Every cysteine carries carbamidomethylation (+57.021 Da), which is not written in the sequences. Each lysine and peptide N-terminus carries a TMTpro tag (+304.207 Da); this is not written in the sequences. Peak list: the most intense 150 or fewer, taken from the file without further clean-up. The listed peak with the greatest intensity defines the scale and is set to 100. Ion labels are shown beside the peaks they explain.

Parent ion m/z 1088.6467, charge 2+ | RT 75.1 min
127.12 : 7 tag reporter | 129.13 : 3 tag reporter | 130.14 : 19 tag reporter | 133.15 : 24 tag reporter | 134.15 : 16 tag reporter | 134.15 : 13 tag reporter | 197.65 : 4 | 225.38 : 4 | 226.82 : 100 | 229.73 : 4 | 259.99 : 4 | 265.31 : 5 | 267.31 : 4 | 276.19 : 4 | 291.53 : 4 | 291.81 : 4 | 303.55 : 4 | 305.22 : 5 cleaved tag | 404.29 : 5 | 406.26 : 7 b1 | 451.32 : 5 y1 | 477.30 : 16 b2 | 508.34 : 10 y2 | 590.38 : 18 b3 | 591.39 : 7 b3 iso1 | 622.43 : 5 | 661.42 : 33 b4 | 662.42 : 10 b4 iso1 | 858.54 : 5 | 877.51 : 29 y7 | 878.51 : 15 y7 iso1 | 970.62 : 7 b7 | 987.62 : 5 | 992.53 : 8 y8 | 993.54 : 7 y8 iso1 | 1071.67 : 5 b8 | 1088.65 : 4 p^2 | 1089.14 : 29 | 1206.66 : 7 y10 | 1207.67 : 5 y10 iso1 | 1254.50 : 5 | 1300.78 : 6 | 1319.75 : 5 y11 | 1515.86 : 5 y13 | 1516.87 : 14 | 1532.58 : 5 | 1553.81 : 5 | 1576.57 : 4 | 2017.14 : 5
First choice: TAIAPVITIDGPSGAGK
Conf.: 99%
Modifications: only the fixed ones
Backbone bonds with an ion: 11 of 16
Measured neutral mass: 2175.279 Da
Residues the ladder does not order: P5-V6, G11-A15

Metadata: Enzymatic digestion was performed using trypsin. These spectra were measured on Orbitrap Fusion Lumos.